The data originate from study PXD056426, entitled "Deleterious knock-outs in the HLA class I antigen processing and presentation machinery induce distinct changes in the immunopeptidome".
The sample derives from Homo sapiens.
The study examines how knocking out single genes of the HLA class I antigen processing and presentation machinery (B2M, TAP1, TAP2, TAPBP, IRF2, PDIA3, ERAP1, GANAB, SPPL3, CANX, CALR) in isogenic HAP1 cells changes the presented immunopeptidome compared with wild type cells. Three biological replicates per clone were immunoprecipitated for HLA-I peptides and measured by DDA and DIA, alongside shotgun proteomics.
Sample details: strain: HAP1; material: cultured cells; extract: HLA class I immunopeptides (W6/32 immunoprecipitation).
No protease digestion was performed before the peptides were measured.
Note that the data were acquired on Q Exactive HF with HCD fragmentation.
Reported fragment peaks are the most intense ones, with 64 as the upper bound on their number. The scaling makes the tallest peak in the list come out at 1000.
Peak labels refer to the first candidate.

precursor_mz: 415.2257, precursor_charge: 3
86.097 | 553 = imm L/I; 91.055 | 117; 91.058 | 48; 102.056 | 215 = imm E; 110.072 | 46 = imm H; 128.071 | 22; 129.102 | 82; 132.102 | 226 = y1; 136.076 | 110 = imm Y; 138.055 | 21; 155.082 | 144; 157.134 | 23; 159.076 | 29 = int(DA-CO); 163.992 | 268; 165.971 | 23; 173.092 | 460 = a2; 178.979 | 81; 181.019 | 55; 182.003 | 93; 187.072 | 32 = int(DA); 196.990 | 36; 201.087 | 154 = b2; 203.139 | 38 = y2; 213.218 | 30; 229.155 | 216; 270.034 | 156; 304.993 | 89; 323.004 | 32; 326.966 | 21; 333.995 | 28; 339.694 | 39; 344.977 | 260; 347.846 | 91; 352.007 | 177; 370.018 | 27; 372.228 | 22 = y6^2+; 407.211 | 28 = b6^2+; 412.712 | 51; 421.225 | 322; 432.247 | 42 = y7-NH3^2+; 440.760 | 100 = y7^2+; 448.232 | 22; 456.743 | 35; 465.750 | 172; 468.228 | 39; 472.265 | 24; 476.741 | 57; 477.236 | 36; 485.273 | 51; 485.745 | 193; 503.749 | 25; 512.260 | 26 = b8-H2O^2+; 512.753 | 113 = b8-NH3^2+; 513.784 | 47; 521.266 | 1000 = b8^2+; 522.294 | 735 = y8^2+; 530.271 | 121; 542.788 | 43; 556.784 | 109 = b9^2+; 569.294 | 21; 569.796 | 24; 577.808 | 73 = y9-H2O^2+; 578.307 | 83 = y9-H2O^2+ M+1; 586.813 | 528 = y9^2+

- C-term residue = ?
  L/I = leucine or isoleucine.

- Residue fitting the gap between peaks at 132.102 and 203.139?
  Taking the difference yields 71.037, in agreement with alanine (A), residue mass 71.037.

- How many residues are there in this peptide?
  Residues: 10.

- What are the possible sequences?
  AEYHRRIDAL
Match confidence: 0.99

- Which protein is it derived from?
  Oxidation resistance protein 1 (OXR1, Q8N573), residues 658 to 667.

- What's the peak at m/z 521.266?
  The peak at m/z 521.266 is b8^2+: the first 8 residues (AEYHRRID), charge 2+.

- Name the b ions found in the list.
  b2, b6, b8 and b9.